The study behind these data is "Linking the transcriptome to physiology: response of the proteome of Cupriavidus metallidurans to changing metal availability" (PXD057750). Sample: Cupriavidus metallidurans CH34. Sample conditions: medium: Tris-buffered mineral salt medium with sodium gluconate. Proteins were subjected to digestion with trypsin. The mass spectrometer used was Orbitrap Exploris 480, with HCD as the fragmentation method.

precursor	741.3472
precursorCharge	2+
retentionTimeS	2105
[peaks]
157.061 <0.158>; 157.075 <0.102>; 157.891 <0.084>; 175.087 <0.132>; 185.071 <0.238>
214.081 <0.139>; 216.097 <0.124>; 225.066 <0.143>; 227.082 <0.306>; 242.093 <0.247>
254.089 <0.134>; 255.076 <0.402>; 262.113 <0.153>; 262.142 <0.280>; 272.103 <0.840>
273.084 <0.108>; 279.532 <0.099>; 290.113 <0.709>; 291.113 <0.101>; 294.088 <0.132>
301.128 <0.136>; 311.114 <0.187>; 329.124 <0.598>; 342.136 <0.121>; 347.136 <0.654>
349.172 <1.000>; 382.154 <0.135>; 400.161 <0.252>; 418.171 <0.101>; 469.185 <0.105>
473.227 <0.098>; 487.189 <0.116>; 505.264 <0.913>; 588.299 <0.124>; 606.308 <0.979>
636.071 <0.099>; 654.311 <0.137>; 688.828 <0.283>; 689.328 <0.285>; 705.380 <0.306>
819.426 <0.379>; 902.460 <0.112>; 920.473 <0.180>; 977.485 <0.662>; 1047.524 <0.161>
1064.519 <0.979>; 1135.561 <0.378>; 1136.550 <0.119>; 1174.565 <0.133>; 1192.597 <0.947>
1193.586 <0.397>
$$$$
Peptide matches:
1) SW[Oxidation]GASGTNVTGVSDK	75%
Neutral mass: 1480.680 Da
Marked peaks:
mz,ion
216.097,internal-TN
262.142,y2+
272.103,b2-H2O+
290.113,b2+
329.124,b3-H2O+
347.136,b3+
349.172,y3+
400.161,b4-H2O+
418.171,b4+
487.189,b5-H2O+
505.264,y5+
588.299,y6-H2O+
606.308,y6+
688.828,y14-H2O++
689.328,y14-NH3++
705.380,y7+
819.426,y8+
902.460,y9-H2O+
920.473,y9+
977.485,y10+
1064.519,y11+
1135.561,y12+
1174.565,y13-H2O+
1192.597,y13+